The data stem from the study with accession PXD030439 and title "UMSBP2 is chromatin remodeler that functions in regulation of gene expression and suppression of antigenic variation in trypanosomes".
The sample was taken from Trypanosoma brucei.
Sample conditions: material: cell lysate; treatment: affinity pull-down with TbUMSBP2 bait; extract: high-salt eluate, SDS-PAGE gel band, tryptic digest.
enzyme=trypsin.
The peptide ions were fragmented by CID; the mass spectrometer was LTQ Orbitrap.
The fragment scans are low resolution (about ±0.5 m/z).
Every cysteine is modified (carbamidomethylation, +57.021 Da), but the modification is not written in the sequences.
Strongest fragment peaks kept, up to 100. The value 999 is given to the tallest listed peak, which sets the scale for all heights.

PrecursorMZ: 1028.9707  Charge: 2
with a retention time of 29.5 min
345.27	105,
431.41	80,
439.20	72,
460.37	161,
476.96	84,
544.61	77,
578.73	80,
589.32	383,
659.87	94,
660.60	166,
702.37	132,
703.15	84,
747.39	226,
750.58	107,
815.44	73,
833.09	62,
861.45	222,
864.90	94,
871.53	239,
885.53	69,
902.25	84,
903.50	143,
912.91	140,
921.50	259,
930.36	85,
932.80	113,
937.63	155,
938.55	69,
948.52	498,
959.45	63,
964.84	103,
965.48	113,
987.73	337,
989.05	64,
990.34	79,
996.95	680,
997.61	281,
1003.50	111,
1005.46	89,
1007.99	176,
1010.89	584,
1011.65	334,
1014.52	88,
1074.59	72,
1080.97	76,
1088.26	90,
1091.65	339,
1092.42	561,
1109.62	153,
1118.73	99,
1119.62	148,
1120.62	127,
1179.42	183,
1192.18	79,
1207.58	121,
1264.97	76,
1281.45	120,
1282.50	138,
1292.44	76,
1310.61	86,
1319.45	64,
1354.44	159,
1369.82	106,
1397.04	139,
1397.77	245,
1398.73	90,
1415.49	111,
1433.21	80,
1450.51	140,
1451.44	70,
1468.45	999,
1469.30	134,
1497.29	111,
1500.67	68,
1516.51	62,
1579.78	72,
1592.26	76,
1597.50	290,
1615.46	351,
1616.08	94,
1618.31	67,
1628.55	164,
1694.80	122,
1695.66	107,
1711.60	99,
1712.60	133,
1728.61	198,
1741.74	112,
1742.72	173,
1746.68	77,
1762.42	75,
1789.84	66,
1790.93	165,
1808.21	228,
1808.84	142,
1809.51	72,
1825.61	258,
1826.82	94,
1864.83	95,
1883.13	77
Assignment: SQLLFNM[+15.9949]DGSSNSAEDIGR (almost certain, 99%)
Modifications: oxidation on M7
Monoisotopic mass: 2055.9167 Da
Precursor mass error: +4.9 ppm
Cleavages seen: 13 of 18
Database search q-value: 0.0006
Protein match: Mitochondrial processing peptidase, beta subunit, putative (Tb05.28F8.230, Q57W51)
Position in protein: 406-424
Precursor neutral mass: 2055.927 Da
Stretches of unproven order: S1-Q2, G9-S10, S13-E15, G18-R19
Assigned peaks: 345.27 = y3 | 460.37 = y4 | 747.39 = y7 | 861.45 = y8 | 948.52 = y9 | 1092.42 = y11 | 1207.58 = y12 | 1354.44 = y13 | 1468.45 = y14 | 1615.46 = y15 | 1728.61 = y16 | 864.90 = y16++ | 921.50 = y17++ | 965.48 = b8 | 1109.62 = b10 | 1310.61 = b12 | 1597.50 = b15 | 1712.60 = b16 | 1825.61 = b17 | 930.36 = y9-H2O | 1074.59 = y11-H2O | 1711.60 = y16-NH3 | 1005.46 = b9-NH3 | 1179.42 = b11-NH3 | 1292.44 = b12-H2O | 1579.78 = b15-H2O | 1694.80 = b16-H2O | 1808.84 = b17-NH3 | 1864.83 = b18-H2O | 589.32 = y5 or b5 | 1450.51 = b14-H2O or y14-H2O | 1469.30 = y14 iso1